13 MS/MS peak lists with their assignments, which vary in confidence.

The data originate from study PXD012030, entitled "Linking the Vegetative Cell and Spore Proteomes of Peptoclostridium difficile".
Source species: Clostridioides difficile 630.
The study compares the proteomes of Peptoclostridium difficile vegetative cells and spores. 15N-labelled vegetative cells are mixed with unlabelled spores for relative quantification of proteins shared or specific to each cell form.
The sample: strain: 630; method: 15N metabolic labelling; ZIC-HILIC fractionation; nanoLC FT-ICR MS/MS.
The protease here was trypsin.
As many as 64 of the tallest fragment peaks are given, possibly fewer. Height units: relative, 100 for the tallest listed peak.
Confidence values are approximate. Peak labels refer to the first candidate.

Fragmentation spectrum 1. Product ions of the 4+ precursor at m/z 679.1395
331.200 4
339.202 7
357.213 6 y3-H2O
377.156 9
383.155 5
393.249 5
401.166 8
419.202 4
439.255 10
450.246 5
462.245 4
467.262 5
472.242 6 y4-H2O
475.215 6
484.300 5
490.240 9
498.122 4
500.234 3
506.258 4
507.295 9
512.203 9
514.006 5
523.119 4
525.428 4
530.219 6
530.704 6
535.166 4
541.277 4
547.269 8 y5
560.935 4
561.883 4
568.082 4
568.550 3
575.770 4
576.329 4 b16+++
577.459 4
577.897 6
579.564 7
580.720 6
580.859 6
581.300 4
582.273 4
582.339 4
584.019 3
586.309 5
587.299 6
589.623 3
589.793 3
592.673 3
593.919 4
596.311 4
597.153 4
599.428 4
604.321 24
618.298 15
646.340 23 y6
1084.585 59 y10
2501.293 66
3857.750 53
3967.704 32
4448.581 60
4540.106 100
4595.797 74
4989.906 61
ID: IVYIPLQQHIGAPAKPIVEVGDEVK [0.60] or another sequence or form [0.40]

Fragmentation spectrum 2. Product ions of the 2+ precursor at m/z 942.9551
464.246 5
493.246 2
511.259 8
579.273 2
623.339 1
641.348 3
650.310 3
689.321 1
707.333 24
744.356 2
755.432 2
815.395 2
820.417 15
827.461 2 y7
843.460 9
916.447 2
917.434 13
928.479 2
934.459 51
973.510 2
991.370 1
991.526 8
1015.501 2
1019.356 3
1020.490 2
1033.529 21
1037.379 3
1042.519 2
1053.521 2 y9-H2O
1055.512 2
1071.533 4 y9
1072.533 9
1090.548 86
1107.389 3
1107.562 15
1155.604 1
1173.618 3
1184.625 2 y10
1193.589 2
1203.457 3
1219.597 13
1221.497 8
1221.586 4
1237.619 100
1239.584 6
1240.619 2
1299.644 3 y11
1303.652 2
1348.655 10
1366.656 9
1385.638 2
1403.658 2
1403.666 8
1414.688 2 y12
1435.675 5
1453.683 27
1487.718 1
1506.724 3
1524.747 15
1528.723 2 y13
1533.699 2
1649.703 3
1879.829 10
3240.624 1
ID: AVWNDDIEDIENLPNK [0.90]
Organism: Clostridioides difficile

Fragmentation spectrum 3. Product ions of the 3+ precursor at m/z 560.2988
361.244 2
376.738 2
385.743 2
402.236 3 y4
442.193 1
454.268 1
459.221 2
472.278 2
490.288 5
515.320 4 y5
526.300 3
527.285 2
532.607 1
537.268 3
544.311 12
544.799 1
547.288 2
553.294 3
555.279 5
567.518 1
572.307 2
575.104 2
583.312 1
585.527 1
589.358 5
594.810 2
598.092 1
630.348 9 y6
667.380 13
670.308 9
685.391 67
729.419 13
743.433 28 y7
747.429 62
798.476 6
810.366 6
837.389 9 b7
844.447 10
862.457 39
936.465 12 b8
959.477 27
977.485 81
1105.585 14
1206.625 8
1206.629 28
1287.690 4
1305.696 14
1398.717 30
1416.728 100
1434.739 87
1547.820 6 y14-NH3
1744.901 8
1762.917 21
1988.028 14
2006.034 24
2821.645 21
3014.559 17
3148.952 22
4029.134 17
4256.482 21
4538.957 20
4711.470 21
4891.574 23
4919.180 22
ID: NPRDPEQVIDIPASK [0.90]
Organism: Clostridioides difficile

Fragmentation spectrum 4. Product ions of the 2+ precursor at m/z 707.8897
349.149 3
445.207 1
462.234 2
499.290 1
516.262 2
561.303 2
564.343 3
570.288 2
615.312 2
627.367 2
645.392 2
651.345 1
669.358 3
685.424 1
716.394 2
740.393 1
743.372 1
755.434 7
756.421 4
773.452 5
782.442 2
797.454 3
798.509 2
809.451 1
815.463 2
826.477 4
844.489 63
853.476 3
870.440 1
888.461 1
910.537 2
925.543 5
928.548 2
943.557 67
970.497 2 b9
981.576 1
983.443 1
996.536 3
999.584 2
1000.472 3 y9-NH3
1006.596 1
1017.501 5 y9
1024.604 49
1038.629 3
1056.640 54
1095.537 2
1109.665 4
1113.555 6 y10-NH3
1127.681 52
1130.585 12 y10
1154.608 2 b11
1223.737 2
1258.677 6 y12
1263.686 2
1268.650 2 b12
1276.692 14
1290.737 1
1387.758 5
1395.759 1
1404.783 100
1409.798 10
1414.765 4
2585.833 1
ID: RAGINTVEELANK [0.90]
Organism: Clostridioides difficile

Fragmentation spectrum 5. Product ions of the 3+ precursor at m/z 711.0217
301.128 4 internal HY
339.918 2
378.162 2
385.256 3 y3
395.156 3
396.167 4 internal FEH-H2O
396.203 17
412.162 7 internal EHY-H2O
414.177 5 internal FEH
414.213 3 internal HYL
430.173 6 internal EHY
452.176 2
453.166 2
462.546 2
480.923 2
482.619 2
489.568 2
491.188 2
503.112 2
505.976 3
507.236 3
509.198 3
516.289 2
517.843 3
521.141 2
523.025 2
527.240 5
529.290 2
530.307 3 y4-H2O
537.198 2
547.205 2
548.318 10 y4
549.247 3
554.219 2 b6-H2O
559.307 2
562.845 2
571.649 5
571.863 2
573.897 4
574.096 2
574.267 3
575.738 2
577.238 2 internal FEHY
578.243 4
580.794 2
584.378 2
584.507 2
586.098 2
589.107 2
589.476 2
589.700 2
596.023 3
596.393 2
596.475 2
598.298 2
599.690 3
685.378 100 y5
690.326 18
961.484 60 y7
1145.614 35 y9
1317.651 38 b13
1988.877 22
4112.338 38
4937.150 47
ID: VGGENDVVSEAIFEHYLPR [0.90]
Organism: Clostridioides difficile

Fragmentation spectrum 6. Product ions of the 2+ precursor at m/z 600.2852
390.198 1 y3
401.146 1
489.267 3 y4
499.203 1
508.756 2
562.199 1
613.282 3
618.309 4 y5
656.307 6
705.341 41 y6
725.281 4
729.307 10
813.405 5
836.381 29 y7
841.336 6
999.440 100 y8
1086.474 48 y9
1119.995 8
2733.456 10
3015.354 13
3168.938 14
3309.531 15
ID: ISYMSEVDQK [0.99]
Organism: Clostridioides difficile

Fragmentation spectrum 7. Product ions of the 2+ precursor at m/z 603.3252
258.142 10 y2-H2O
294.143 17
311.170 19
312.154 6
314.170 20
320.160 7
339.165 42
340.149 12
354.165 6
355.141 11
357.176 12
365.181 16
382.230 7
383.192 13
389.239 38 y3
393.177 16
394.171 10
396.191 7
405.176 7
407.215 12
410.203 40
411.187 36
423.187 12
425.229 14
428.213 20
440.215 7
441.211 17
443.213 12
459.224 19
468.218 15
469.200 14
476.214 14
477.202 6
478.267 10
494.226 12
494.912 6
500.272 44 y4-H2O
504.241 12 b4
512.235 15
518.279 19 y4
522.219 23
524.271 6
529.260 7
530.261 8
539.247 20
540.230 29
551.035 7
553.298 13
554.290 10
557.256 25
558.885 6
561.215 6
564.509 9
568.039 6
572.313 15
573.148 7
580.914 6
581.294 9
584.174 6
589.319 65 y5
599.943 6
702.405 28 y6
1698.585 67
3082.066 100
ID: LFENIAEIEK [0.90]
Organism: Clostridioides difficile

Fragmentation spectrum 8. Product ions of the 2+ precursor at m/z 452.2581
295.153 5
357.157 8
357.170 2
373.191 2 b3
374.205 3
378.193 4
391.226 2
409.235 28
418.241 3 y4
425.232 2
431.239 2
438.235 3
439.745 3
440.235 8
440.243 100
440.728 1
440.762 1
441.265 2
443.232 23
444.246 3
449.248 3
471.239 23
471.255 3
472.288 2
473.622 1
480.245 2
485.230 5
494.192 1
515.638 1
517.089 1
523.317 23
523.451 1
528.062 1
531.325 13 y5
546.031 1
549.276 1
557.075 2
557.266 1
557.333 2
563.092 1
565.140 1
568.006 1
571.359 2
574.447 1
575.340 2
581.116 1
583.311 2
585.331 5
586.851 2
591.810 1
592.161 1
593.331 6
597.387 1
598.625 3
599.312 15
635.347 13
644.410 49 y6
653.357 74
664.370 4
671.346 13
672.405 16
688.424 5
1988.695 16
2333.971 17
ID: MQIIVSGR [0.90]
Organism: Clostridioides difficile

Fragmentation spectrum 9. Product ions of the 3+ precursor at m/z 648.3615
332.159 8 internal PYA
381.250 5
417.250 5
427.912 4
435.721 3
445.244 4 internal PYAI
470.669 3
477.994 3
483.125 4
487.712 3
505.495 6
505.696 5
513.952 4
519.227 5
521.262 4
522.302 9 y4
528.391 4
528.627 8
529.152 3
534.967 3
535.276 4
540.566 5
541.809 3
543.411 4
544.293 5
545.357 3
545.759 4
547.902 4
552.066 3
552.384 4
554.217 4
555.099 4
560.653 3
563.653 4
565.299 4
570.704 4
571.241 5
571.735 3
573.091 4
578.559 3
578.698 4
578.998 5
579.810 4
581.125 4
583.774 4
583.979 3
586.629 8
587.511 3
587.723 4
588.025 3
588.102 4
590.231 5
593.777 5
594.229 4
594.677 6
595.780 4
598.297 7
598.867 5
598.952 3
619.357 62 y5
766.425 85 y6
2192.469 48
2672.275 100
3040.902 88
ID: ALLPVIPSQEEFPYAIR [0.60] or another sequence or form [0.40]

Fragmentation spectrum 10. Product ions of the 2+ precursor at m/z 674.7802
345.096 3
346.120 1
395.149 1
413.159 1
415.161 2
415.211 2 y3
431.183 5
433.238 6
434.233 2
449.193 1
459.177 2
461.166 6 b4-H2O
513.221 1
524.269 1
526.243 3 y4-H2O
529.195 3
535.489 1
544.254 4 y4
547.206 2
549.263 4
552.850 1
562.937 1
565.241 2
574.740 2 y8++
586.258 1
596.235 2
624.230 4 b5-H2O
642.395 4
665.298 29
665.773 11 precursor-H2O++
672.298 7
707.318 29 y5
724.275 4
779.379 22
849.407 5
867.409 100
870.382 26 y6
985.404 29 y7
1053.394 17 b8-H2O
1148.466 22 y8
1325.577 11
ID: EAYDYYEHMK [0.99]
Organism: Clostridioides difficile

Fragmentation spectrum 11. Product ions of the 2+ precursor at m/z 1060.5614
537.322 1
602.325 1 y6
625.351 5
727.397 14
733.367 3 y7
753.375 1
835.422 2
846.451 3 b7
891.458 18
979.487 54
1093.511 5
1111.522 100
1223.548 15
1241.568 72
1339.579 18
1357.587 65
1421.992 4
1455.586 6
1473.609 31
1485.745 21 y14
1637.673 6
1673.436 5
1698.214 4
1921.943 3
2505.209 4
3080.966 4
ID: NIFIFPNNSNIIMAANQAK [0.60] or another sequence or form [0.40]

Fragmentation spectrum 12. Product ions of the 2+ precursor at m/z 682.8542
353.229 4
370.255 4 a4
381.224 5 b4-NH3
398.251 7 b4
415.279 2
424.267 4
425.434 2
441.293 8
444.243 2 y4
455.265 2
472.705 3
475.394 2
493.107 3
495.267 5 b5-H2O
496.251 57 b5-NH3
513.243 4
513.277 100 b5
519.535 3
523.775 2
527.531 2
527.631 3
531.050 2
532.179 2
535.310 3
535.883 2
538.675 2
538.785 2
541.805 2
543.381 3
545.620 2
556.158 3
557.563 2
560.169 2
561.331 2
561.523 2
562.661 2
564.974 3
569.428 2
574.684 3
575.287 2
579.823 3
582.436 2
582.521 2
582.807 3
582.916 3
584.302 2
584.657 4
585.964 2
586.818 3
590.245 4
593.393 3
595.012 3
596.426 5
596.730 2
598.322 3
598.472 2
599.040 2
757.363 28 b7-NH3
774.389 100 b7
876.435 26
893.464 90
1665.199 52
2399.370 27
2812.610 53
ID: RGAIDFNFPEAK [0.90]
Organism: Clostridioides difficile

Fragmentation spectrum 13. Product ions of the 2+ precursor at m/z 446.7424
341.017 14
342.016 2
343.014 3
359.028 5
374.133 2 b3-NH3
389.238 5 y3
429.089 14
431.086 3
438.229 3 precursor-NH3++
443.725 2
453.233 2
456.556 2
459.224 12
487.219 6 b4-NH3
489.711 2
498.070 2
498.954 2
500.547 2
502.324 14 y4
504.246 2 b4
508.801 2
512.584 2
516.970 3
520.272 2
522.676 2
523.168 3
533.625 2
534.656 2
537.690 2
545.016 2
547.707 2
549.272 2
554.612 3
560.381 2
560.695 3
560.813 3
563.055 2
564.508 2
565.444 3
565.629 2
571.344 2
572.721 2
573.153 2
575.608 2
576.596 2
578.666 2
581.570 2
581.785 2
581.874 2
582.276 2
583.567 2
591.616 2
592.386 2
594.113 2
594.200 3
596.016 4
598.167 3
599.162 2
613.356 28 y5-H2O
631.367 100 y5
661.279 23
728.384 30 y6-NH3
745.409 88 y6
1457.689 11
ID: FNELIEK [0.95]
Organism: Clostridioides difficile